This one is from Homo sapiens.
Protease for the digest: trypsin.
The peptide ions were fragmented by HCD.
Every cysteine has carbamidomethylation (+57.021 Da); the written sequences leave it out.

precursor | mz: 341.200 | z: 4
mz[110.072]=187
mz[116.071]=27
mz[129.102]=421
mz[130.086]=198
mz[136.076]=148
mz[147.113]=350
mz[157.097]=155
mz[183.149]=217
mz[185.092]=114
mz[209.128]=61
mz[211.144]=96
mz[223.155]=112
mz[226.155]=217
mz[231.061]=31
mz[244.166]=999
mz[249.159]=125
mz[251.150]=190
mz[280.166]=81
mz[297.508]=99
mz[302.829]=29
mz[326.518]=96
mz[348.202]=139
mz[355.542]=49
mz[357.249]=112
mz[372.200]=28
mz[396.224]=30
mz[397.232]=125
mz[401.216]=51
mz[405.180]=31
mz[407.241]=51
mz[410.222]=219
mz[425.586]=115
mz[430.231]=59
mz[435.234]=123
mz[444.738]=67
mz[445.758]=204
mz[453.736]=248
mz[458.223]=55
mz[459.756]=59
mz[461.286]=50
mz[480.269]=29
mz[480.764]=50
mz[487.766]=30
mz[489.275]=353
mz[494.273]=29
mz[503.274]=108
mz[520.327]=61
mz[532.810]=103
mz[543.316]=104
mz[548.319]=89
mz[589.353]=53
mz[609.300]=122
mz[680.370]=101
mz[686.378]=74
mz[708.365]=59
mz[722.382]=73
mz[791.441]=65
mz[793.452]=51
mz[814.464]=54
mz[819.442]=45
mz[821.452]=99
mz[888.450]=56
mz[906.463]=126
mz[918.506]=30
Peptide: SPLHIKDDVLPK (confidence 0.99)
Modifications: none; Elemental formula: C62H104N16O18; Calculated mass: 1360.7715 Da; Intensity explained: 68%; Backbone bonds with an ion: 11 of 11; Protein: Telomere-associated protein RIF1 (RIF1, Q5UIP0); Residues: 1454-1465; Protein's organism: Homo sapiens
Annotated peaks:
ion	m/z
imm. H	110.07
y1-H2O	129.10
y1-NH3	130.09
y1	147.11
a2	157.10
int. PL-CO	183.15
b2	185.09
int. PL	211.14
int. LH-CO	223.16
y2-H2O	226.16
int. DD	231.06
y2	244.17
int. LH	251.15
b3-H2O	280.17
b8^3	302.83
int. PLH	348.20
y9^3	355.54
y3	357.25
b7^2	396.22
a4	407.24
y11^3	425.59
b4	435.23
b8-H2O^2	444.74
b8^2	453.74
int. KDDV	458.22
int. PLHI	461.29
b9-H2O^2	494.27
b9^2	503.27
a5	520.33
y9^2	532.81
b5	548.32
y10^2	589.35
y6	686.38
b7	791.44
y7	814.46
b8-H2O	888.45
b8	906.46